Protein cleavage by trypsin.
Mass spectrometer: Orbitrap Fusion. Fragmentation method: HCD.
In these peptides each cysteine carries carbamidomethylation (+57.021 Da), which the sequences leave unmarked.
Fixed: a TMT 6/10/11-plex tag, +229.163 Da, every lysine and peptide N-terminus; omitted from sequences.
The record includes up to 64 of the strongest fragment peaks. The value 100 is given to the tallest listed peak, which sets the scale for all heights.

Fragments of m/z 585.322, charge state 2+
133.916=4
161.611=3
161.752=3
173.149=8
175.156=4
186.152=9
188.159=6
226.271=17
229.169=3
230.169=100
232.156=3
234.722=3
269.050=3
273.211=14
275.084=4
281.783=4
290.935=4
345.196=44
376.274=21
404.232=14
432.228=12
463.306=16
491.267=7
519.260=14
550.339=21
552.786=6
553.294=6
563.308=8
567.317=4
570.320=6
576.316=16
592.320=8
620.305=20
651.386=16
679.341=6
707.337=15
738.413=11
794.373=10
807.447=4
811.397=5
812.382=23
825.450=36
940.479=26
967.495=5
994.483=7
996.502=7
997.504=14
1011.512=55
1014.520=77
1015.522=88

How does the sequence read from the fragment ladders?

The neutral mass is 1168.629 Da for the 2+ precursor at m/z 585.322.

y-ion ladder, read starting at the C-terminus, from H2O plus a proton (19.018):
y1 376.274: +357.256 = K(+229.16)
y2 463.306: +87.032 = S
y3 550.339: +87.033 = S
y4 651.386: +101.047 = T
y5 738.413: +87.027 = S
y6 825.450: +87.037 = S
Spacing between the final y ion and MH+: 344.19 = D with the terminal +229.16

b series, read from the N-terminus, starting from a proton (1.007):
b1 345.196: +344.189 = D with the terminal +229.16
b2 432.228: +87.032 = S
b3 519.260: +87.032 = S
b4 620.305: +101.045 = T
b5 707.337: +87.032 = S
b6 794.373: +87.036 = S
(MH+ - H2O) less the final b ion: 357.25 = K(+229.16)

The peptide that matches is DSSTSSK, with a calculated mass of 1168.634 Da.

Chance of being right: 0.99
Interpreted peaks: y1 +K (376.274) | y2 +S (463.306) | y3 +S (550.339) | y4 +T (651.386) | y5 +S (738.413) | y6 +S (825.450) | b1 +D (345.196) | b2 +S (432.228) | b3 +S (519.260) | b4 +T (620.305) | b5 +S (707.337) | b6 +S (794.373) | y6-H2O (807.447) | a2 (404.232) | a3 (491.267) | a5 (679.341) | parent-H2O++ (576.316) | cleaved tag (230.169)